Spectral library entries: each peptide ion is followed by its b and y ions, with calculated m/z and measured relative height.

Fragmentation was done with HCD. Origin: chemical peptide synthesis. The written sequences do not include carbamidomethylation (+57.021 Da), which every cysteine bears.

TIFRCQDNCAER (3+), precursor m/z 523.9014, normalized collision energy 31
175.119,36 "y1" / 215.139,70 "b2" / 268.118,6 "y4^2" / 304.162,13 "y2" /
375.199,37 "y3" / 461.216,3 "b7^2" / 518.309,3 "b4" / 526.698,4 "y8^2" /
535.229,42 "y4" / 598.253,3 "b9^2" / 604.748,49 "y9^2" / 649.272,74 "y5" /
678.283,999 "y10^2" / 734.825,51 "y11^2" / 764.299,27 "y6" / 806.398,3 "b6" /
892.358,6 "y7" / 921.425,10 "b7" / 1052.388,16 "y8"

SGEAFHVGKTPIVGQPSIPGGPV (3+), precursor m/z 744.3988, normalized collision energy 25
215.139,374 "y2" / 272.160,99 "y3" / 329.182,20 "y4" / 426.235,999 "y5" /
629.268,30 "b6" / 662.356,19 "b13^2" / 723.404,34 "y8" / 728.336,47 "b7" /
754.896,187 "b15^2" / 785.358,19 "b8" / 846.939,122 "b17^2" / 903.481,538 "b18^2" /
980.518,43 "b20^2" / 1009.029,264 "b21^2" / 1323.706,25 "b13"

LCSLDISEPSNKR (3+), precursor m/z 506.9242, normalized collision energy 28
175.119,61 "y1" / 274.122,209 "b2" / 301.174,196 "y5^2" / 361.154,49 "b3" /
409.212,67 "y7^2" / 465.754,96 "y8^2" / 504.289,34 "y4" / 523.267,178 "y9^2" /
579.809,147 "y10^2" / 589.265,120 "b5" / 601.342,367 "y5" / 623.325,999 "y11^2" /
703.341,518 "y12^2" / 730.384,79 "y6" / 817.416,182 "y7" / 1045.527,49 "y9"

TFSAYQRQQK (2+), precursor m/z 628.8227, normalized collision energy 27
147.113,171 "y1" / 249.123,626 "b2" / 275.171,64 "y2" / 336.155,195 "b3" /
403.230,28 "y3" / 407.193,54 "b4" / 425.730,62 "y6^2" / 461.249,170 "y7^2" /
491.741,15 "b8^2" / 504.765,999 "y8^2" / 555.770,49 "b9^2" / 559.331,173 "y4" /
570.256,42 "b5" / 578.299,292 "y9^2" / 687.390,301 "y5" / 698.314,13 "b6" /
850.453,403 "y6" / 854.416,75 "b7" / 921.490,259 "y7" / 982.474,103 "b8" /
1008.522,913 "y8" / 1110.533,160 "b9"

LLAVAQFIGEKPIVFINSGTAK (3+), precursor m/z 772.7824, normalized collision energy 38
147.113,76 "y1" / 218.150,106 "y2" / 227.175,999 "b2" / 298.213,551 "b3" /
319.198,64 "y3" / 376.219,90 "y4" / 397.281,45 "b4" / 419.227,32 "y8^2" /
463.251,140 "y5" / 468.318,16 "b5" / 525.303,28 "y10^2" / 573.830,12 "y11^2" /
577.294,214 "y6" / 596.377,16 "b6" / 637.877,27 "y12^2" / 690.378,110 "y7" /
730.909,13 "y14^2" / 743.445,20 "b7" / 787.451,24 "y15^2" / 837.446,176 "y8" /
856.529,7 "b8" / 860.985,35 "y16^2" / 925.015,14 "y17^2" / 936.515,110 "y9" /
960.533,38 "y18^2" / 999.575,6 "b19^2" / 1010.067,10 "y19^2" / 1045.586,32 "y20^2" /
1049.599,25 "y10" / 1085.617,9 "b21^2" / 1146.652,344 "y11" / 1274.747,48 "y12" /
1403.789,19 "y13" / 1460.811,106 "y14" / 1573.895,31 "y15" / 1720.963,10 "y16"

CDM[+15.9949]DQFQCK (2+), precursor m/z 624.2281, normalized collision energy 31
147.113,295 "y1" / 276.065,467 "b2" / 307.143,999 "y2" / 423.100,197 "b3" /
435.202,297 "y3" / 486.699,20 "y7^2" / 538.127,205 "b4" / 582.270,581 "y4" /
666.186,143 "b5" / 710.329,232 "y5" / 813.254,90 "b6" / 825.356,483 "y6" /
941.313,34 "b7" / 972.391,310 "y7" / 1087.418,150 "y8"

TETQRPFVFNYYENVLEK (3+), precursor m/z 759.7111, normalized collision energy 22
147.113,170 "y1" / 231.098,610 "b2" / 276.155,80 "y2" / 332.145,56 "b3" /
389.239,135 "y3" / 447.732,85 "y7^2" / 480.251,348 "b8^2" / 529.264,195 "y8^2" /
553.785,496 "b9^2" / 586.285,172 "y9^2" / 602.351,109 "y5" / 610.807,513 "b10^2" /
616.305,150 "b5" / 659.819,244 "y10^2" / 692.338,730 "b11^2" / 709.354,189 "y11^2" /
731.393,705 "y6" / 831.414,118 "y13^2" / 860.426,317 "b7" / 894.457,999 "y7" /
909.465,101 "y14^2" / 959.495,430 "b8" / 973.494,156 "y15^2" / 1024.018,848 "y16^2" /
1057.520,353 "y8" / 1106.563,173 "b9" / 1171.563,204 "y9" / 1220.606,134 "b10" /
1318.631,164 "y10"

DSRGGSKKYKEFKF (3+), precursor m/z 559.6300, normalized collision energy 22
166.086,366 "y1" / 408.720,330 "b8^2" / 441.250,196 "y3" / 495.276,235 "y7^2" /
554.299,999 "b10^2" / 618.820,445 "b11^2" / 688.337,195 "b7" / 692.354,136 "b12^2" /
756.402,497 "b13^2" / 816.432,85 "b8" / 861.451,121 "y6"

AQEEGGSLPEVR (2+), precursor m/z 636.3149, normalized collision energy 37
175.119,273 "y1" / 200.103,699 "b2" / 274.187,536 "y2" / 329.146,157 "b3" /
403.230,31 "y3" / 458.188,6 "b4" / 500.283,733 "y4" / 613.367,169 "y5" /
700.399,164 "y6" / 757.420,252 "y7" / 814.442,999 "y8" / 943.484,586 "y9" /
1072.527,797 "y10"

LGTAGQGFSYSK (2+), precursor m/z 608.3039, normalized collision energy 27
147.113,146 "y1" / 171.113,231 "b2" / 234.145,223 "y2" / 272.160,320 "b3" /
343.198,108 "b4" / 397.208,119 "y3" / 408.698,27 "y7^2" / 437.209,33 "y8^2" /
472.727,102 "y9^2" / 484.240,204 "y4" / 523.251,260 "y10^2" / 528.278,61 "b6" /
551.762,87 "y11^2" / 631.309,85 "y5" / 688.330,566 "y6" / 732.367,41 "b8" /
816.389,203 "y7" / 873.410,999 "y8" / 944.447,485 "y9" / 1045.495,132 "y10" /
1102.516,275 "y11"

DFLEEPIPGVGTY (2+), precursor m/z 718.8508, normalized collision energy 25
182.081,155 "y1" / 263.103,156 "b2" / 283.129,66 "y2" / 340.150,51 "y3" /
376.187,138 "b3" / 496.240,16 "y5" / 505.229,115 "b4" / 593.293,999 "y6" /
634.272,204 "b5" / 706.377,16 "y7" / 731.325,96 "b6" / 803.430,135 "y8" /
844.409,208 "b7" / 932.472,43 "y9" / 941.461,9 "b8" / 998.483,23 "b9" /
1061.515,12 "y10" / 1097.551,58 "b10" / 1154.573,20 "b11" / 1255.620,11 "b12"

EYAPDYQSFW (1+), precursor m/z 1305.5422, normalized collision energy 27
205.097,79 "y1" / 293.113,42 "b2" / 352.166,83 "y2" / 364.150,63 "b3" /
439.198,35 "y3" / 567.256,124 "y4" / 576.230,40 "b5" / 730.320,72 "y5" /
739.293,190 "b6" / 867.352,249 "b7" / 942.399,999 "y7" / 954.384,140 "b8" /
1013.436,316 "y8" / 1101.452,146 "b9"

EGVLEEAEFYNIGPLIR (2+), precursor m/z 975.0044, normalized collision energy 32
175.119,307 "y1" / 187.071,465 "b2" / 286.140,799 "b3" / 288.203,123 "y2" /
399.224,146 "b4" / 498.340,437 "y4" / 528.266,73 "b5" / 555.361,999 "y5" /
657.309,65 "b6" / 668.445,251 "y6" / 782.488,420 "y7" / 945.552,691 "y8" /
1092.620,706 "y9" / 1221.663,748 "y10" / 1292.700,767 "y11" / 1421.742,476 "y12" /
1550.785,440 "y13" / 1663.869,101 "y14"